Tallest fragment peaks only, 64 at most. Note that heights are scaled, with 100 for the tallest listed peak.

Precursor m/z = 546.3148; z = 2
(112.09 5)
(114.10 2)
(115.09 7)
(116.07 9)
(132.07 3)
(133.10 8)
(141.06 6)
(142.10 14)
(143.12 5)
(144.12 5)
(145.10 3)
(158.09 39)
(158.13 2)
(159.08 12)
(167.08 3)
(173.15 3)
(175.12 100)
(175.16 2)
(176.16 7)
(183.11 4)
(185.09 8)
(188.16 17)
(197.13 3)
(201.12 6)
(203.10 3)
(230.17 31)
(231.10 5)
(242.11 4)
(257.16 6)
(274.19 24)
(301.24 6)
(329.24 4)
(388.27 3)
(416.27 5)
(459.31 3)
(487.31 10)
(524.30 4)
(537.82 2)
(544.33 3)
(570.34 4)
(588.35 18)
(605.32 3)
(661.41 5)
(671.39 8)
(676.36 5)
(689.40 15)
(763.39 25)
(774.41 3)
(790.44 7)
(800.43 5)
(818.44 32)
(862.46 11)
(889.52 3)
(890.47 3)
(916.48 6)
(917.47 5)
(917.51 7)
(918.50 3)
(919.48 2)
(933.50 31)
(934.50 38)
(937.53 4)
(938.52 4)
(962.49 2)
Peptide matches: {"[TMT6plex]-VSATTEVR": "confident, 99%"}
PTMs: a TMT 6/10/11-plex tag on the N-terminus | Formula: C43[13C]4H83N12[15N]O16 | Calculated mass: 1090.6185 Da | Matched intensity: 63% | Cleavages seen: 7 of 7 | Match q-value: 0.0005 | Residues whose order the peaks leave open: none
Peak annotations:
m/z 175.12: y1
m/z 274.19: y2
m/z 605.32: y5
m/z 676.36: y6
m/z 763.39: y7
m/z 329.24: b1
m/z 416.27: b2
m/z 487.31: b3
m/z 588.35: b4
m/z 689.40: b5
m/z 818.44: b6
m/z 917.51: b7
m/z 158.09: y1-NH3
m/z 257.16: y2-NH3
m/z 570.34: b4-H2O
m/z 671.39: b5-H2O
m/z 800.43: b6-H2O
m/z 301.24: a1
m/z 388.27: a2
m/z 459.31: a3
m/z 661.41: a5
m/z 790.44: a6
m/z 141.06: SA-H2O internal
m/z 159.08: SA internal
m/z 185.09: TT-H2O internal
m/z 203.10: TT internal
m/z 231.10: TE internal
m/z 112.09: Imm-R-NH3
m/z 230.17: whole tag

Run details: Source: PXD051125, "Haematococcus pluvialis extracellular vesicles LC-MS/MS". Sample conditions: organism: Haematococcus pluvialis; material: extracellular vesicles from culture medium; treatment: high light (350 µmol/m2/s) and sodium acetate (45 mM) stress; extract: exosome protein extraction kit, tryptic peptides; method: TMT labelling, HPLC fractionation, LC-MS/MS. The digestion used trypsin.